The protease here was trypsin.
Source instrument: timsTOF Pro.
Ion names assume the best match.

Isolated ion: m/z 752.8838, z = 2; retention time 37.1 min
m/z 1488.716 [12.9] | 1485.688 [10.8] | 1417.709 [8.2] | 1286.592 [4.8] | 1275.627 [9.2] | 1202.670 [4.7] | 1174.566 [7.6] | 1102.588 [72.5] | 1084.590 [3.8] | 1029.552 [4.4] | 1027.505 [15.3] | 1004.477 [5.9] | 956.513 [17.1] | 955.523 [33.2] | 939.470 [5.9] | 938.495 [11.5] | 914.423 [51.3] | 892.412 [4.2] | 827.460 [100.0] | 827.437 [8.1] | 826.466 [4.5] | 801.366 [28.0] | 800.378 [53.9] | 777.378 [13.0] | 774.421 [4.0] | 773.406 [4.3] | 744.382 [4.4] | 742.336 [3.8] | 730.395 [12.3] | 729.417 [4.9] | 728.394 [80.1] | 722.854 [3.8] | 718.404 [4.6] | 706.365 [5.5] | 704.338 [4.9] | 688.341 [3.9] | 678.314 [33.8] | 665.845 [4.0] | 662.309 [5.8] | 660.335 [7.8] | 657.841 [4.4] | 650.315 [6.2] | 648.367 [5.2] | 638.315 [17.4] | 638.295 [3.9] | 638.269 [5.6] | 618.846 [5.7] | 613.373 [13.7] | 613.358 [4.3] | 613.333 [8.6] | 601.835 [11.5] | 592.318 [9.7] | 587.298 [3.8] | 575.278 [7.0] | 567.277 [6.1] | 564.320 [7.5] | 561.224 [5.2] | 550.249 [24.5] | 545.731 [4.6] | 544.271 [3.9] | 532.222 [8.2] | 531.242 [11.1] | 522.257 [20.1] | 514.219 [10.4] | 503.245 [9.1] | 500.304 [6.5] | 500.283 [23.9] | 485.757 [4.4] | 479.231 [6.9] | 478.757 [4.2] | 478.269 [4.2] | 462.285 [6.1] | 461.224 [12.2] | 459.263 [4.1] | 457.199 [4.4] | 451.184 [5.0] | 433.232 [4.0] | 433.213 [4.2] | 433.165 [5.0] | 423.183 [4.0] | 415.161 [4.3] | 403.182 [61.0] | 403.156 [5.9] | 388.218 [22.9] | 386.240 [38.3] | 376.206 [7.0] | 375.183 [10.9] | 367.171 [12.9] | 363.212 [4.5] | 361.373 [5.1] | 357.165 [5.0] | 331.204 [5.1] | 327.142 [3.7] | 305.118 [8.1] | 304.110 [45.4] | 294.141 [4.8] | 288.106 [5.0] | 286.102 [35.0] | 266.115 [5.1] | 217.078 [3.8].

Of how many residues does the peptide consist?
It has 14 residues.

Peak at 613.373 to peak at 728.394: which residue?
The residue matching the gap of 115.021 is aspartate (D), residue mass 115.027.

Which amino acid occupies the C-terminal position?
K, lysine.

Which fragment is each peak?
[(386.240, "y4"), (500.283, "y5 +N"), (613.373, "y6 +I"), (728.394, "y7 +D"), (827.460, "y8 +V"), (955.523, "y9 +Q"), (478.269, "y9 2+"), (1102.588, "y10 +F"), (665.845, "y12 2+ +EV"), (1417.709, "y13 +S"), (304.110, "b3 +SSE"), (403.182, "b4 +V"), (550.249, "b5 +F"), (678.314, "b6 +Q"), (777.378, "b7 +V"), (892.412, "b8 +D"), (938.495, "y9-NH3"), (1084.590, "y10-H2O"), (592.318, "y11-H2O 2+"), (286.102, "b3-H2O"), (522.257, "a5"), (650.315, "a6"), (744.382, "parent-NH3 2+")]

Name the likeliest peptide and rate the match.
SSEVFQVDINPAAK 0.99
Likely also present: VMTFLNPEADPSGK [z=2] - y4 388.218, b4 479.231, y5 503.245, b6 706.365, y8 800.378, y9 914.423, y10 1027.505, y12 1275.627